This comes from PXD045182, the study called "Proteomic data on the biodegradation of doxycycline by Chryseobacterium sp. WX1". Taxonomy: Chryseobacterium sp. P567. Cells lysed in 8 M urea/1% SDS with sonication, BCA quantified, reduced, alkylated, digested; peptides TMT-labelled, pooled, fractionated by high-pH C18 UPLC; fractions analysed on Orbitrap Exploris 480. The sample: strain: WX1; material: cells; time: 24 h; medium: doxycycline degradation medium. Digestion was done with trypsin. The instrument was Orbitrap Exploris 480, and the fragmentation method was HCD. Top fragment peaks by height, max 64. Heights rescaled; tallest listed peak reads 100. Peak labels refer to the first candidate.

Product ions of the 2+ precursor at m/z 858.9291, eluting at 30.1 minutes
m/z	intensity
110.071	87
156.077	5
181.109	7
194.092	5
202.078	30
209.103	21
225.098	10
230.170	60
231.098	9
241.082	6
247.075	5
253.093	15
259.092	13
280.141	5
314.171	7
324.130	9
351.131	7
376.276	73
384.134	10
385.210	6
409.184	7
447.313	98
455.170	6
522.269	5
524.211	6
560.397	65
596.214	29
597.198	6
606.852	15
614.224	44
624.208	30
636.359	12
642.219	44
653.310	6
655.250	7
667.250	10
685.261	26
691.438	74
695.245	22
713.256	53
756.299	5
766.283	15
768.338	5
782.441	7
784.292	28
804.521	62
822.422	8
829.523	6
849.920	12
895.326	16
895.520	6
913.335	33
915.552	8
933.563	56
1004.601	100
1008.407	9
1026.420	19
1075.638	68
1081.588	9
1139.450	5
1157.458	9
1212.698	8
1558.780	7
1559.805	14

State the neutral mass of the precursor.
1715.844 Da, from (m/z − 1.00728) × 2.

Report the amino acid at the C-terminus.
Lysine, written K.

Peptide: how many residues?
Peptide length = 13 residues.

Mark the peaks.
ion	m/z
y(7)	1004.601
y(2)	447.313
imm H	110.071
y(4)	691.438
y(1)	376.276
y(8)	1075.638
y(3)	560.397
y(5)	804.521
intact tag	230.170
y(6)	933.563
b(6)	713.256
a(5)	614.224
b(5)	642.219
b(8)	913.335
b(5)-H2O	624.208
b(7)	784.292
a(6)	685.261
b(6)-H2O	695.245
internal-HA	209.103
b(9)	1026.420
b(8)-H2O	895.326
b(7)-H2O	766.283
internal-DH	253.093
y(9)^2	606.852
b(2)	259.092
precursor-H2O^2	849.920
internal-DH-CO	225.098
internal-MDH	384.134
b(9)-H2O	1008.407
b(10)	1157.458
internal-DHA	324.130
a(2)	231.098
y(9)	1212.698
y(6)-H2O	915.552
internal-HA-CO	181.109
internal-AEL	314.171
internal-HAAE	409.184
b(2)-H2O	241.082
internal-MDHA	455.170
internal-AAEL	385.210
b(10)-H2O	1139.450
internal-MD	247.075
a(7)	756.299
internal-HAA	280.141

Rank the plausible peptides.
EEMDHAAELMIAK(tmt), probability 99%

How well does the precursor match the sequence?
m/z (calc) = 858.9285; error = +0.6 ppm.

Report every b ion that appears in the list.
b2, b5, b6, b7, b8, b9 and b10.

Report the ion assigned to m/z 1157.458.
The peak at m/z 1157.458 is b(10): the first 10 residues (EEMDHAAELM), charge 1+.

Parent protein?
Citrate synthase (EG352_17360, A0A1Z3W7E1, Chryseobacterium indologenes), residues 156 to 168 (shared; other genes: 2).